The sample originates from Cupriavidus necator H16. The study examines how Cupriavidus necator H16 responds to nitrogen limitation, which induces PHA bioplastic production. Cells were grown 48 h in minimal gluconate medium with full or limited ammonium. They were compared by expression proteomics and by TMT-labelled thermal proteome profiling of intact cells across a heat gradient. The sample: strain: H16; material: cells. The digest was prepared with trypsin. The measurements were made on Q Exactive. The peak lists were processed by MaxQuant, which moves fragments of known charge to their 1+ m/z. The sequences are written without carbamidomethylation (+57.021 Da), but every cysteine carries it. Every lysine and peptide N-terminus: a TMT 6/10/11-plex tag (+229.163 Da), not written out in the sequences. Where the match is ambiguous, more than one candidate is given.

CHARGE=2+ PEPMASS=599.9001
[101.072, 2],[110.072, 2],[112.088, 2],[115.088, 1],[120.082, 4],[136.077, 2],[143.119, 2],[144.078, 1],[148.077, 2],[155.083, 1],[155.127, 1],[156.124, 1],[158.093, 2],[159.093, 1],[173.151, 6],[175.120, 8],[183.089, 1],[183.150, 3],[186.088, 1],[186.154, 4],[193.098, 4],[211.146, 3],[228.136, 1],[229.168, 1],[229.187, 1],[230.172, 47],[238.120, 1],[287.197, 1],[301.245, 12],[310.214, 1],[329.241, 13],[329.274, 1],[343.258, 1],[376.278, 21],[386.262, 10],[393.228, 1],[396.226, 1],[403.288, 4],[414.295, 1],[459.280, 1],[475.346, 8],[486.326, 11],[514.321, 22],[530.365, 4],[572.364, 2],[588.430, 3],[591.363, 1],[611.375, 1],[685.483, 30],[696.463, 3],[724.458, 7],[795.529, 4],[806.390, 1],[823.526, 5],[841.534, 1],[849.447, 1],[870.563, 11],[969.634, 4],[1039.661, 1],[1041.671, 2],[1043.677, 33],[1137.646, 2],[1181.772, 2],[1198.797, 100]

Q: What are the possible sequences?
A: VGQPLVK
Probability: 99%

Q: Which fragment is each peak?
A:
* 376.278 = y(1) +K
* 475.346 = y(2) +V
* 588.430 = y(3) +L
* 685.483 = y(4) +P
* 870.563 = y(6) +GQ
* 329.241 = b(1) +V
* 386.262 = b(2) +G
* 514.321 = b(3) +Q
* 611.375 = b(4) +P
* 724.458 = b(5) +L
* 823.526 = b(6) +V
* 301.245 = a(1)
* 486.326 = a(3)
* 696.463 = a(5)
* 795.529 = a(6)
* 1198.797 = prec
* 310.214 = int(PLV)
* 396.226 = int(GQPL)
* 101.072 = imm Q
* 230.172 = tag ion

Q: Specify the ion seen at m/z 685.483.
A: It is y(4) at m/z 685.483: the last 4 residues (PLVK), charge 1+.

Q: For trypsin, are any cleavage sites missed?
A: There are none.